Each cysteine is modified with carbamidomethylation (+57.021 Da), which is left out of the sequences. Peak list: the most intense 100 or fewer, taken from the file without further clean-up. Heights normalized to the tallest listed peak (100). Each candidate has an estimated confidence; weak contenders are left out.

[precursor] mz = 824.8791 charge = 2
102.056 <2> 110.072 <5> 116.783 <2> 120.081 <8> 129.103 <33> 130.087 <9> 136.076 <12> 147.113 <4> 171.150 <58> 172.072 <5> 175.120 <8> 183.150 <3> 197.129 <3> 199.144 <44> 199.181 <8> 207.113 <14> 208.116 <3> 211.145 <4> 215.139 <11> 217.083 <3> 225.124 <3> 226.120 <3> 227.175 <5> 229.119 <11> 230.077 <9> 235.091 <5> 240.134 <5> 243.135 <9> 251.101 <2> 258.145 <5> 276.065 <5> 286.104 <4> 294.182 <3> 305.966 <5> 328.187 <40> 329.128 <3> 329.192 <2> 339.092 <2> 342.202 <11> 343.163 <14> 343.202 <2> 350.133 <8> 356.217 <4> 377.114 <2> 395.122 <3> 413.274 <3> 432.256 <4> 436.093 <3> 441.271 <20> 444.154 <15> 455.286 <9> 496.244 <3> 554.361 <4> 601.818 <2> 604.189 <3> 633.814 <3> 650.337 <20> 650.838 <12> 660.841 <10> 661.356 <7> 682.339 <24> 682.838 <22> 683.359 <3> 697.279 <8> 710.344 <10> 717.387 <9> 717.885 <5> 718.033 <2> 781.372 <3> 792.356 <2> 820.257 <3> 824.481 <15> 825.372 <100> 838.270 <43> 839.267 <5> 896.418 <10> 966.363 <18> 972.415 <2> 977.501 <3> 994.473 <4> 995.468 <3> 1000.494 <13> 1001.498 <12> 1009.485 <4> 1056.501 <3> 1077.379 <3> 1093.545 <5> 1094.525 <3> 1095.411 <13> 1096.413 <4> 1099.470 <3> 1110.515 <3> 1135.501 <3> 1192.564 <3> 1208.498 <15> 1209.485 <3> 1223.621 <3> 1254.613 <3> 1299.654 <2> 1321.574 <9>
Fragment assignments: 102.056 is immonium E; 171.150 is a2+; 199.144 is b2+; 217.083 is y2-H2O+; 235.091 is y2+; 328.187 is b3+; 329.128 is internal PAC; 329.192 is b3+ isotope; 342.202 is internal VEL; 343.202 is internal VEL isotope; 356.217 is internal ELL; 377.114 is y3-H2O+; 395.122 is y3+; 413.274 is a4+; 436.093 is internal CDC; 441.271 is b4+; 444.154 is internal PACD; 455.286 is internal VELL; 554.361 is b5+; 604.189 is internal PACDC; 820.257 is y7-H2O+; 838.270 is y7+; 839.267 is y7+ isotope; 966.363 is y8+; 1095.411 is y9+; 1096.413 is y9+ isotope; 1208.498 is y10+; 1321.574 is y11+
Best match: VVELLEKPACDCTD
Confidence: high, 99%
Mods: only the fixed ones | Formula: C68H113N17O26S2 | Calculated mass: 1647.7484 Da | Mass error: -2.9 ppm | Bonds covered: 8 of 13 | Source protein: Pyruvate:ferredoxin oxidoreductase (pfo, Q183B6) | Location: 933-946 | Taxon: Clostridioides difficile | Neutral mass: 1647.744 Da | Cleavage: one end was not made by the enzyme | Order taken from the database: P8-D11, T13-D14

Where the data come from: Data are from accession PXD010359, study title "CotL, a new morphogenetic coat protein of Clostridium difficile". Sample source (organism): Clostridioides difficile 630. The sample: strain: 630; material: spores; extract: total spore proteins, urea 8 M. The sample was digested using trypsin. The fragmentation method was HCD, and the measurements were made on Q Exactive HF.